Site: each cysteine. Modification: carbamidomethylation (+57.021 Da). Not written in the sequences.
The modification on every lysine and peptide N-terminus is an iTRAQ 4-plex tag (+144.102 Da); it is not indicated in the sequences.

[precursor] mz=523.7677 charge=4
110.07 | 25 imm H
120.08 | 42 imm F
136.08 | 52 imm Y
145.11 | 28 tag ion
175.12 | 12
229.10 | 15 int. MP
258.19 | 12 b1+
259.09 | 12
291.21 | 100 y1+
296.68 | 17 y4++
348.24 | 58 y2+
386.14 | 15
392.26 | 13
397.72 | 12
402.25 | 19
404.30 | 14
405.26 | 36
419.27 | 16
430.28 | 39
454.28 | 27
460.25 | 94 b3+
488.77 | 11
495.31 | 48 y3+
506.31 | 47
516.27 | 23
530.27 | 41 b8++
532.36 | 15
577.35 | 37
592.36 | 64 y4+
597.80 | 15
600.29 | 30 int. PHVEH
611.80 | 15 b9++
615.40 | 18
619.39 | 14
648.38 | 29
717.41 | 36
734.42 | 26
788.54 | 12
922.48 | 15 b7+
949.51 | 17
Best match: ISDPHVEHYFMPFGK
Match confidence: almost certain
Formula: C93[13C]6H142N22[15N]2O24S | Monoisotopic mass: 2091.0492 Da | Error: -3.6 ppm | Explained intensity: 56% | Order not fixed by the main ion series: S2-D3, P4-E7, F10-M11

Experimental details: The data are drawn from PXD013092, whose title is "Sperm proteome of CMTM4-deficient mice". Sample source (organism): Mus musculus. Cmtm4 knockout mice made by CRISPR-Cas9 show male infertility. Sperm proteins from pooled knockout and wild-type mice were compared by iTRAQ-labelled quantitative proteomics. Sample details: material: sperm; itraq mix: Cmtm4 knockout and wild type. The sample was digested using trypsin. Instrument: Q Exactive.